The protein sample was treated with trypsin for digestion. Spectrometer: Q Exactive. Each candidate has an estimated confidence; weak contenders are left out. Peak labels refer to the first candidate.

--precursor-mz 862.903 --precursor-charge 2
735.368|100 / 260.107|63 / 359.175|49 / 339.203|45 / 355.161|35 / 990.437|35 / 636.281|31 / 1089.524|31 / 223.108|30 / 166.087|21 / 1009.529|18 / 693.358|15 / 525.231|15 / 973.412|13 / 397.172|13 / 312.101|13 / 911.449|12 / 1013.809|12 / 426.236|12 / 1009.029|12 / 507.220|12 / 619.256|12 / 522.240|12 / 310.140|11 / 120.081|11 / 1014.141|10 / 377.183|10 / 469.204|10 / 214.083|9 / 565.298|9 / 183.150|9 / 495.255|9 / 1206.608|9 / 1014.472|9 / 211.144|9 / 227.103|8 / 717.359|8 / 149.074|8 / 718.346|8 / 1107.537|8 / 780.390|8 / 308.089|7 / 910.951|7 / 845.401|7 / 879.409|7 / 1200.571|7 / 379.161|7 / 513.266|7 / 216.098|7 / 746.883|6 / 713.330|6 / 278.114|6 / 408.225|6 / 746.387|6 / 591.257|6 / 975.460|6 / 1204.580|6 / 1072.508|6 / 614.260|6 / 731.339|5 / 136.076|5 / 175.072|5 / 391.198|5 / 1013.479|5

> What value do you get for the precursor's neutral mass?
The m/z less the proton mass (1.00728), all multiplied by 2, is 1723.791 Da.

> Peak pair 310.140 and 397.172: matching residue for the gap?
The spacing comes out at 87.032. That corresponds to serine (S), residue mass 87.032.

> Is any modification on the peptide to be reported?
No modification to report.

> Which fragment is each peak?
y7 735.368, b2 260.107, b3 359.175, int QPL 339.203, int PEQ 355.161, b8 990.437, b5 636.281, y10 1089.524, y2 223.108, y1 166.087, int PEQPLQ 693.358, y5 525.231, b8-NH3 973.412, y4 397.172, int PLQS 426.236, y5-H2O 507.220, b5-NH3 619.256, b4 522.240, y3 310.140, imm. F 120.081, int VYN 377.183, int NPEQ 469.204, int PEQPL 565.298, int PL-CO 183.150, int PL 211.144, int PE 227.103, y7-H2O 717.359, y7-NH3 718.346, b10 1200.571, y4-H2O 379.161, int PLQSS 513.266, int QS 216.098, int YN 278.114, imm. Y 136.076, int SS 175.072, int QVY 391.198

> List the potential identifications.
{"MQVYNPEQPLQSSGF": 0.99}

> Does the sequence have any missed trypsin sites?
None.

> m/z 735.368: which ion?
Ion y7 is the peak at m/z 735.368: the last 7 residues (PLQSSGF), charge 1+.

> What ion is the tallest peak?
At m/z 735.368: y7, corresponding to the last 7 residues (PLQSSGF), charge 1+.

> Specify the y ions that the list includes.
y1, y2, y3, y4, y5, y7 and y10.